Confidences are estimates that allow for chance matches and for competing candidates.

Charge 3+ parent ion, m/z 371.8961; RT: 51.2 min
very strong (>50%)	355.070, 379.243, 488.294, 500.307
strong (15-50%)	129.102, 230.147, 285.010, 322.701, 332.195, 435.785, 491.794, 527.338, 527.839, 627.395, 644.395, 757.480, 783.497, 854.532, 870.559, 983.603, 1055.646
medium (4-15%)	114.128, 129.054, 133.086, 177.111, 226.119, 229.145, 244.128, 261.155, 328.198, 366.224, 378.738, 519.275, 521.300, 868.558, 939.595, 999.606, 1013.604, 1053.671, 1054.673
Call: DKARRILEL, 99%
Modifications: none
Calculated mass: 1112.6666 Da
Mass error: -0.1 ppm
Intensity explained: 60%
Bond coverage: 6 of 8
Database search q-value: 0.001
Organism: Homo sapiens
Annotation:
c8^2+ 500.307
c6^2+ 379.243
c4 488.294
z5 627.395
z7 854.532
c5^2+ 322.701
c6 757.480
z6 783.497
y7^2+ 435.785
b8^2+ 491.794
c5 644.395
c3 332.195
y7 870.559
b2-18 226.119
c2 261.155
parent-17^3+ 366.224
b2 244.128
c8 999.606

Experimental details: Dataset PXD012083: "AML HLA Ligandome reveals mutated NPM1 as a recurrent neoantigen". Source organism: Homo sapiens. There was no protease digestion in this experiment. The experiment used EThcD for fragmentation.